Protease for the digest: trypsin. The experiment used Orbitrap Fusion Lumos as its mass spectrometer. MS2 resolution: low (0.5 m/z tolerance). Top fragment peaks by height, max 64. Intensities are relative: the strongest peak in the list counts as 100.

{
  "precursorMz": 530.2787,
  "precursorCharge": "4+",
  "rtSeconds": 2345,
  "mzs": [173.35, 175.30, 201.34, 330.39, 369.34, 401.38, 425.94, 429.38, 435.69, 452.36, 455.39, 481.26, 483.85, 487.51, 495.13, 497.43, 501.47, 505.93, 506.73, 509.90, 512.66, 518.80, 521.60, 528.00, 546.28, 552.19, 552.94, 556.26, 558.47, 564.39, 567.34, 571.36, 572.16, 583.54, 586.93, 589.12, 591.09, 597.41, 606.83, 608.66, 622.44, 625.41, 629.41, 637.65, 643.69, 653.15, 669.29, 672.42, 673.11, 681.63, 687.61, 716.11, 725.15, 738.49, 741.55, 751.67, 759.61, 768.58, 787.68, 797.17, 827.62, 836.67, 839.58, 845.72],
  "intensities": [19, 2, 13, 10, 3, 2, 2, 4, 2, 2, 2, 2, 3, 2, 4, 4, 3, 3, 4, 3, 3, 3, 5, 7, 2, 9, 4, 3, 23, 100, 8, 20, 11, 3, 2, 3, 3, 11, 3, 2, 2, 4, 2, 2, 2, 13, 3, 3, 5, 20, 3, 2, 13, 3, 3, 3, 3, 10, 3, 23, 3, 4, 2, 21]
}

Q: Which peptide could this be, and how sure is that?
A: SLEVPGSSGYSSQTIKKGHR [high]

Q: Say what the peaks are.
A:
173.35  a2
175.30  y1
201.34  b2
330.39  b3
369.34  y3
429.38  b4
497.43  y4
564.39  y16^3+
567.34  b12-18^2+
571.36  y10^2+
583.54  b6
597.41  y17^3+ or b18-18^3+
625.41  y5
653.15  y11^2+
681.63  y12^2+
725.15  y13^2+
768.58  y14^2+
797.17  y15^2+
839.58  y7
845.72  y16^2+

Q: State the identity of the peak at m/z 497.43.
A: The signal at m/z 497.43 is annotated y4: the last 4 residues (KGHR), charge 1+.